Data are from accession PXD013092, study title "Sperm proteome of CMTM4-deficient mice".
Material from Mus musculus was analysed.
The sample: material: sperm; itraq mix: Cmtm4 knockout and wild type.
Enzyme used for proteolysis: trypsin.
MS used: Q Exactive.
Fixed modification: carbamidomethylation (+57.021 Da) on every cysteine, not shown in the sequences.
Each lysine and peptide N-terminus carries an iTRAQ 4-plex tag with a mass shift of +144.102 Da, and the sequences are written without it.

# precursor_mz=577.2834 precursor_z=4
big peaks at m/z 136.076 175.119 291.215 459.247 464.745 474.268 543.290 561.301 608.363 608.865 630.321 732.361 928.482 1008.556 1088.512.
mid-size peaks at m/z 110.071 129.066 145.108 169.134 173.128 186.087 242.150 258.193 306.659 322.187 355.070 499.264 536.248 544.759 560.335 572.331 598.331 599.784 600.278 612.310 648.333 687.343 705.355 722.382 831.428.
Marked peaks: imm(H) 110.071 | intact tag 145.108 | y1 175.119 | int(GQ) 186.087 | int(IQ) 242.150 | b1 258.193 | y2 322.187 | y3 459.247 | y7++ 464.745 | b3 474.268 | y8-NH3++ 536.248 | b4-H2O 543.290 | y8++ 544.759 | b4 561.301 | y4 572.331 | y9-NH3++ 600.278 | b5-H2O 630.321 | b5 648.333 | b6-H2O 687.343 | b6 705.355 | y5 732.361 | y6 831.428 | y7 928.482 | y8 1088.512
Top hit: LSESSGQGSIQCPVCLHFR
Certainty: firm
Mass error: -0.9 ppm; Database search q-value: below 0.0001; Observed mass: 2305.104 Da